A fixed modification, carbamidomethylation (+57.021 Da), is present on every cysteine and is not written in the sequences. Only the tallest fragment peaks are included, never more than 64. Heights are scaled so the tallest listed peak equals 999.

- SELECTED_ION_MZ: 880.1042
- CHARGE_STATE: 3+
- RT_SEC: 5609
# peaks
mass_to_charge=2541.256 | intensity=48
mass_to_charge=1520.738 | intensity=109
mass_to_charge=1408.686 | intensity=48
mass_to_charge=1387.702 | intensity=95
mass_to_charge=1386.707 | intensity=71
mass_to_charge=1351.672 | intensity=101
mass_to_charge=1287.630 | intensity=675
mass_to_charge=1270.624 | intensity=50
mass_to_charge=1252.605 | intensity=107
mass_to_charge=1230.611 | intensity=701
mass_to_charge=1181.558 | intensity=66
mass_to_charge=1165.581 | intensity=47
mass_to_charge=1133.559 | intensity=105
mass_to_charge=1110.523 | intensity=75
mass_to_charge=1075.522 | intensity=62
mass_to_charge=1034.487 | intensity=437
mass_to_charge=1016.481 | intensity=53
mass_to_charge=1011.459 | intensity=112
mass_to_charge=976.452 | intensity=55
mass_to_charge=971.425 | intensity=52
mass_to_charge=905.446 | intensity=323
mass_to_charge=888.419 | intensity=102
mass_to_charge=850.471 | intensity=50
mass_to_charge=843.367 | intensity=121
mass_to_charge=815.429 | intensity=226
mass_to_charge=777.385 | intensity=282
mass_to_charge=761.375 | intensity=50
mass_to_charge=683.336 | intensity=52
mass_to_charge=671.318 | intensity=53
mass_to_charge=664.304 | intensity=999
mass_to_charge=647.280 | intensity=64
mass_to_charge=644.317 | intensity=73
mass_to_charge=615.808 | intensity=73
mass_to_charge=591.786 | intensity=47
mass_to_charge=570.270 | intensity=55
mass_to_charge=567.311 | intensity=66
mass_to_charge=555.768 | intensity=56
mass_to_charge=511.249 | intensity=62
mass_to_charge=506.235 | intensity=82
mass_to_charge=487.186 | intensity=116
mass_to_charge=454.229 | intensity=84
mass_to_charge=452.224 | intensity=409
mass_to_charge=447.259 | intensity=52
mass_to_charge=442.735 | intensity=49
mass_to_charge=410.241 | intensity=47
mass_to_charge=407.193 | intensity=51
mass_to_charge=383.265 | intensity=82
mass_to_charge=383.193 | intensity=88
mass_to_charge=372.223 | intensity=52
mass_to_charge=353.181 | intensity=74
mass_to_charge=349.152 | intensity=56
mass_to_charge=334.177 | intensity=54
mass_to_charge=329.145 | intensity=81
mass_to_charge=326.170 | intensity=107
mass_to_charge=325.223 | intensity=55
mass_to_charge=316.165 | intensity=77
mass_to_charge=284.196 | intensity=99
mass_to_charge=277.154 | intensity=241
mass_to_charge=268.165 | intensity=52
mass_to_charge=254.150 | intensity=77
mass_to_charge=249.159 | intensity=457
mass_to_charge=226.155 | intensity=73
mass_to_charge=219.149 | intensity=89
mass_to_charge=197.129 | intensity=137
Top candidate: YIYDKCPAVAAVGPVEQLPDYNR, 99%
Elemental formula: C119H180N30O36S
Precursor error: +0.4 ppm
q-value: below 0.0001
Peaks accounted for:
197.13: int. PV
249.16: a2+
254.15: int. VGP
268.17: int. PAV
277.15: b2+
326.17: int. PVE
383.19: int. GPVE
407.19: int. YDK
410.24: int. PAVAA
452.22: y3+
454.23: int. PVEQ
506.24: b8++
555.77: b9++
567.31: int. PVEQL
615.81: y10++
644.32: y11++
647.28: y5-NH3+
664.30: y5+
683.34: b5+
777.39: y6+
843.37: b6+
888.42: y7-NH3+
905.45: y7+
1011.46: b8+
1016.48: y8-H2O+
1034.49: y8+
1110.52: b9+
1133.56: y9+
1181.56: b10+
1230.61: y10+
1252.61: b11+
1287.63: y11+
1351.67: b12+
1386.71: y12+
1387.70: y12+ M+1
1408.69: b13+

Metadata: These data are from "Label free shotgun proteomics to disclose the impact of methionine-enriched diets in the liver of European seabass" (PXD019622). Taxon: Dicentrarchus labrax. Conditions of this sample: material: liver; time: 85 days of feeding. Protease: trypsin. Data acquired on Q Exactive.